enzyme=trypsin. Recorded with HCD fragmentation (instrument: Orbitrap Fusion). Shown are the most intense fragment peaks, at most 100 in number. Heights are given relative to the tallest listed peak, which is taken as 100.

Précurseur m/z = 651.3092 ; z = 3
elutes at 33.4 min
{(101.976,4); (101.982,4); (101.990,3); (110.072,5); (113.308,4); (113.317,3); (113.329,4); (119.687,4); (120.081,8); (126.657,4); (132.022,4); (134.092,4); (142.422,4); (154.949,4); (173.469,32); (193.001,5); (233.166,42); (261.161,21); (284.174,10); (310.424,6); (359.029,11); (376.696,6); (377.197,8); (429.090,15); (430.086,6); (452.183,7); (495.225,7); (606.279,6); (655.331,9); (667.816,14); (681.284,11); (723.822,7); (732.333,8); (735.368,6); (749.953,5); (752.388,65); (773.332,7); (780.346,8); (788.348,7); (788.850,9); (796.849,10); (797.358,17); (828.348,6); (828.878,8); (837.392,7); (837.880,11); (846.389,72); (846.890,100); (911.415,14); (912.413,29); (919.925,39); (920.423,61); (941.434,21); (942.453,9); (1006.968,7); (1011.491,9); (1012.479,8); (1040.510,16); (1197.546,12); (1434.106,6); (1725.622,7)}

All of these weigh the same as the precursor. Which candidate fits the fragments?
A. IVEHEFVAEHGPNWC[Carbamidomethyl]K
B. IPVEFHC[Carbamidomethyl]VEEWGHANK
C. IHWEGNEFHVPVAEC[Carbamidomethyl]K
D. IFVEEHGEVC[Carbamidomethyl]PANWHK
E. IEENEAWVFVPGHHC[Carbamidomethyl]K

(D)

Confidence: very high
What each peak is: [(284.174, "y2"), (655.331, "y5"), (752.388, "y6"), (376.696, "y6++"), (912.413, "y7"), (1011.491, "y8"), (1197.546, "y10"), (667.816, "y11++"), (732.333, "y12++"), (796.849, "y13++"), (846.389, "y14++"), (919.925, "y15++"), (261.161, "b2"), (941.434, "b8"), (1040.510, "b9"), (735.368, "y6-NH3"), (723.822, "y12-NH3++"), (788.348, "y13-NH3++"), (837.392, "y14-H2O++"), (837.880, "y14-NH3++"), (911.415, "y15-NH3++"), (233.166, "a2"), (495.225, "int VEEH"), (606.279, "int PANWH"), (110.072, "H immonium"), (120.081, "F immonium"), (788.850, "y13-NH3++ iso1"), (797.358, "y13++ iso1"), (846.890, "y14++ iso1"), (920.423, "y15++ iso1")]